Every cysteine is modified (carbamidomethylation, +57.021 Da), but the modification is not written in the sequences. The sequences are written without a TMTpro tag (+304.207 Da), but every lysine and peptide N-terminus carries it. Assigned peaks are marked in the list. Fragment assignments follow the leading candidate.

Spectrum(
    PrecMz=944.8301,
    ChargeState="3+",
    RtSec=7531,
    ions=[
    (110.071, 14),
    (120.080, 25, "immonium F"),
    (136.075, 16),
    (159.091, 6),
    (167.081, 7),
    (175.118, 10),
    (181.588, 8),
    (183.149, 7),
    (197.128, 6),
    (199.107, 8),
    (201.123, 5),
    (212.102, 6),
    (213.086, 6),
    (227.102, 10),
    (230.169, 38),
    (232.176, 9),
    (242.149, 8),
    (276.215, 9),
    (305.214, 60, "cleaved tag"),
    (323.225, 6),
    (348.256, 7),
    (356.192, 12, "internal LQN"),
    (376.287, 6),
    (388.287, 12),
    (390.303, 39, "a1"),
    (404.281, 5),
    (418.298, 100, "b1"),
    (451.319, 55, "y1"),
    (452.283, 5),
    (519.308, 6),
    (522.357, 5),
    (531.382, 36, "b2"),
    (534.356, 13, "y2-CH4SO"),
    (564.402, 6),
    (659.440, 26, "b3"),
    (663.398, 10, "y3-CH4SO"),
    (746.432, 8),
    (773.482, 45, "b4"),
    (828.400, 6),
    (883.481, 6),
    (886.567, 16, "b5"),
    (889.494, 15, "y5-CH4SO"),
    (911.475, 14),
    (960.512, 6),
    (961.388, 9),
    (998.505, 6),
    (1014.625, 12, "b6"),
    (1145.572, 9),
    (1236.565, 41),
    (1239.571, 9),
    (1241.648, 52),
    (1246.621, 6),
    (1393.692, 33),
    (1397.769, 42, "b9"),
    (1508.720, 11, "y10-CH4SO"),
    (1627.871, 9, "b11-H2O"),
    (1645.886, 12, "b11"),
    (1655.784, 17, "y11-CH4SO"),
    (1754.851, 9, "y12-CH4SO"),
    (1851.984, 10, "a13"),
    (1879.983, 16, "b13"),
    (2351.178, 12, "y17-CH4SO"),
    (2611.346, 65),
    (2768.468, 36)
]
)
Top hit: ILQNIQVFDFTFSPEEM(+15.99)K and a sodium ion in place of a proton (+21.982 Da), position not fixed by the fragments
Probability: 0.75
Close rivals: ILQNIQVFDFTFSP(+15.99)EEMK with a sodium ion in place of a proton (+21.982 Da) (unlocalised), probability 0.10
Positional isomers that this scan does not fully resolve.
Precursor neutral mass: 2831.468 Da

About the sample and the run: The analysed material came from Mus musculus. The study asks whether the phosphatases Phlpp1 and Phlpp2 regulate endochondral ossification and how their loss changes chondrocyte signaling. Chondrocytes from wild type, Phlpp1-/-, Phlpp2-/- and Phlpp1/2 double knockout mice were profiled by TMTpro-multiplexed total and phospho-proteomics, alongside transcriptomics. Experimental condition: material: chondrocytes; extract: total protein (unenriched); fraction: 03. The digest was prepared with trypsin. Instrument | Orbitrap Fusion Lumos.